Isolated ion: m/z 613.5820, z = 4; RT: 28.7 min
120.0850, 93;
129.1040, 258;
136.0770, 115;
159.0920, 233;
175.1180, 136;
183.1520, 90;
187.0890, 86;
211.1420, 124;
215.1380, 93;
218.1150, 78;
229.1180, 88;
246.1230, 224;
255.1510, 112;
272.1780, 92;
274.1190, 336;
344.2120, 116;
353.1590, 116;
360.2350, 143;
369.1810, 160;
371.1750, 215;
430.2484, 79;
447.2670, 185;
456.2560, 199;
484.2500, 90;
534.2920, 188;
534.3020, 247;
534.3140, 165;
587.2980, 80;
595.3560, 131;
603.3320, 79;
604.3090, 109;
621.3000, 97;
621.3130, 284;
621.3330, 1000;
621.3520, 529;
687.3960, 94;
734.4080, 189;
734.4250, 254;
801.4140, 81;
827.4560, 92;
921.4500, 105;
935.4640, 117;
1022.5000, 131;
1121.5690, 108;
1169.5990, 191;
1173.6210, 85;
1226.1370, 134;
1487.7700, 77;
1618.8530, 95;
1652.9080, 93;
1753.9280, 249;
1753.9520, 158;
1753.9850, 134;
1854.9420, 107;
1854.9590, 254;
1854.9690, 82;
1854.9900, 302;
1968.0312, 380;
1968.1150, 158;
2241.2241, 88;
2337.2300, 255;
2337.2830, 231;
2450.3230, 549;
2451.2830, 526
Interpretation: LPSWLTTGNYRIESVLSSSGKR, probability 98%
Modifications: none
Molecular formula: C108H175N31O34
Mass error: +2.9 ppm
Intensity explained: 38%
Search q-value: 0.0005
Protein: Ganglioside GM2 activator (GM2A, P17900)
Residues: 159-180
Observed mass: 2450.299 Da
Labelled peaks:
136.0770	immonium Y
159.0920	immonium W
175.1180	y1
183.1520	a2
211.1420	b2
360.2350	y3
430.2484	y4-NH3
447.2670	y4
484.2500	b4
534.3020	y5
603.3320	y6-H2O
604.3090	y6-NH3
621.3330	y6
734.4080	y7
801.4140	b14-NH3++
1169.5990	y21++
1618.8530	b14
1753.9280	y16
1854.9690	y17
1968.0312	y18
2451.2830	precursor

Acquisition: Organism of origin: Homo sapiens. Sample details: run type: fraction series; strain: IHW09090; material: HLA-homozygous B lymphoblastoid cells; medium: RPMI with 15% fetal bovine serum and sodium pyruvate; extract: HLA-DQ-bound peptides (SPVL3 antibody affinity eluate); fraction: RP-HPLC fraction 24. A protease was not used on the sample before the peptides were measured. Analysis was carried out on TripleTOF 5600.